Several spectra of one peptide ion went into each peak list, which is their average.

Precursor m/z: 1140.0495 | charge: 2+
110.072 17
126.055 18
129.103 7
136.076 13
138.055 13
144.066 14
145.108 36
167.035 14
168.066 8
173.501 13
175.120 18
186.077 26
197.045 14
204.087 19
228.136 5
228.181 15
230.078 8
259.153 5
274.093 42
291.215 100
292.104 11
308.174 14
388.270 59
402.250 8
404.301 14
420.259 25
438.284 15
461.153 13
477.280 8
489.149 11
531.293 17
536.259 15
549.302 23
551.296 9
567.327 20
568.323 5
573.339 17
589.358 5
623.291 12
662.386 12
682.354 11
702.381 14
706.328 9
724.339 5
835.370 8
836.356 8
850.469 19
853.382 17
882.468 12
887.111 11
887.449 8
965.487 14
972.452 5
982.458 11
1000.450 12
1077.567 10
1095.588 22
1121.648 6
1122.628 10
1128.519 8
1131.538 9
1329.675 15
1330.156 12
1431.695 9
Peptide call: (+144.10)-YNNSTEFQSVDSTIEEK(+144.10)
Posterior probability: 0.99
PTMs: an iTRAQ 4-plex tag on the N-terminus and an iTRAQ 4-plex tag on K17 | Theoretical neutral mass: 2278.0845 Da | Bond coverage: 13 of 16
Labelled peaks: 291.215 = y1 +K(+144.10) | 420.259 = y2 +E | 549.302 = y3 +E | 662.386 = y4 +I | 850.469 = y6 +ST | 965.487 = y7 +D | 308.174 = b1 +(+144.10)-Y | 536.259 = b3 +NN | 623.291 = b4 +S | 724.339 = b5 +T | 853.382 = b6 +E | 1000.450 = b7 +F | 1128.519 = b8 +Q | 402.250 = y2-H2O | 531.293 = y3-H2O | 706.328 = b5-H2O | 835.370 = b6-H2O | 836.356 = b6-NH3 | 972.452 = a7 | 1131.538 = precursor-NH3++ | 136.076 = immonium Y | 145.108 = cleaved tag

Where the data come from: Derived from Plasmodium falciparum. Precursor fragmentation: HCD.